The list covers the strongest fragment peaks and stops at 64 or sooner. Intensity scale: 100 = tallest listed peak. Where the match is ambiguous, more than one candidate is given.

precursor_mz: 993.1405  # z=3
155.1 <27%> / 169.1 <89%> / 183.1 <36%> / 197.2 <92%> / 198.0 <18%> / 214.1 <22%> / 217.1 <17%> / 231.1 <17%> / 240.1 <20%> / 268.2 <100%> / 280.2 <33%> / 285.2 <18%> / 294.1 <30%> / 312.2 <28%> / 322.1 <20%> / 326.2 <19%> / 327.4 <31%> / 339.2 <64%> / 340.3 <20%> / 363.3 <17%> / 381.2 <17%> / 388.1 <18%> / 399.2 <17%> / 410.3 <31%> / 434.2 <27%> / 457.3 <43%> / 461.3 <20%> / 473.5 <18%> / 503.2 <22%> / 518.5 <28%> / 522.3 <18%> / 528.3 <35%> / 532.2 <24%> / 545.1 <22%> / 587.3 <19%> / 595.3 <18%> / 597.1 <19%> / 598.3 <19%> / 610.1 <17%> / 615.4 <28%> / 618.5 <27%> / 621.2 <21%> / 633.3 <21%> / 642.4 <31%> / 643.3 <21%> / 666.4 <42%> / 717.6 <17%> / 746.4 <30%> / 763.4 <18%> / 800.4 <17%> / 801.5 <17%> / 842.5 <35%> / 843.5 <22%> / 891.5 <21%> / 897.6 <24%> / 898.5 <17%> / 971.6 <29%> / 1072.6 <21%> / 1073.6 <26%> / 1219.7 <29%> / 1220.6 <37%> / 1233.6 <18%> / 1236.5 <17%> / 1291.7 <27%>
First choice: GPS(ph)PLTMGAQDTLPVAAAFTETVNAYFK
ID confidence: secure
PTMs: phosphorylation on S3 | Formula: C131H202N31O44PS | Share of listed intensity explained: 29% | From protein: SH3-containing GRB2-like protein 3-interacting protein 1 (Sgip1, Q8VD37) | Protein positions: 526-553 | Species: Mus musculus | Residues whose order the peaks leave open: G1-P2, P4-L5, M7-T12, L13-A18, T22-V23, Y26-K28
Matched peaks:
155.1: b2
294.1: y2 or a3
322.1: b3
434.2: b5-H3PO4
457.3: y3
528.3: y4
532.2: b5
615.4: b6-H2O
633.3: b6
642.4: y5
666.4: b7-H3PO4
746.4: b7-H2O
842.5: y7
843.5: y7 isotope
971.6: y8
1072.6: y9
1219.7: y10
1236.5: b12

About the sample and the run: Sample from Mus musculus. Acquisition instrument: Orbitrap Fusion Lumos. Fragment masses are of low resolution, good to about 0.5 m/z.